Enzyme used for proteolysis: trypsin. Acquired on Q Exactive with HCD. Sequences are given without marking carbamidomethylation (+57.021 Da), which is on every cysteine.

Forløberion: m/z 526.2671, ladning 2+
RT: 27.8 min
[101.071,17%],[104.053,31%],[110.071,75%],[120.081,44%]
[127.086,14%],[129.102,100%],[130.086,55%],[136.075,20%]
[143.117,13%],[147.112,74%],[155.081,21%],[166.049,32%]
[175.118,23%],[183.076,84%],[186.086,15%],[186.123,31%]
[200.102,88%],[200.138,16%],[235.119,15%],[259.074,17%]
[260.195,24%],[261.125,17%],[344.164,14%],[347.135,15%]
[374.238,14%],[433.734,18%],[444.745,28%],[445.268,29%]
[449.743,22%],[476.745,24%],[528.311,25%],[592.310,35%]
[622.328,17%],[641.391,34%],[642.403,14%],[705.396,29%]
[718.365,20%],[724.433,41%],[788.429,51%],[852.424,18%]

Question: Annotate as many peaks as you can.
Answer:
| m/z | ion |
|---|---|
| 147.112 | y(1)+ |
| 260.195 | y(2)+ |
| 374.238 | y(3)+ |
| 592.310 | y(5)+ |
| 705.396 | y(6)+ |
| 852.424 | y(7)+ |
| 200.102 | b(2)+ |
| 347.135 | b(3)+ |
| 129.102 | y(1)-H2O+ |
| 130.086 | y(1)-NH3+ |
| 528.311 | y(5)-CH4SO+ |
| 641.391 | y(6)-CH4SO+ |
| 788.429 | y(7)-CH4SO+ |
| 183.076 | b(2)-NH3+ |
| 101.071 | immonium Q |
| 104.053 | immonium M |

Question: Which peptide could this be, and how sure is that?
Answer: AQM(ox)LM(ox)ANLK [confident, 99%]

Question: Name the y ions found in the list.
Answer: y1, y2, y3, y5, y6 and y7.

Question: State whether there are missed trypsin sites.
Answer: It has none.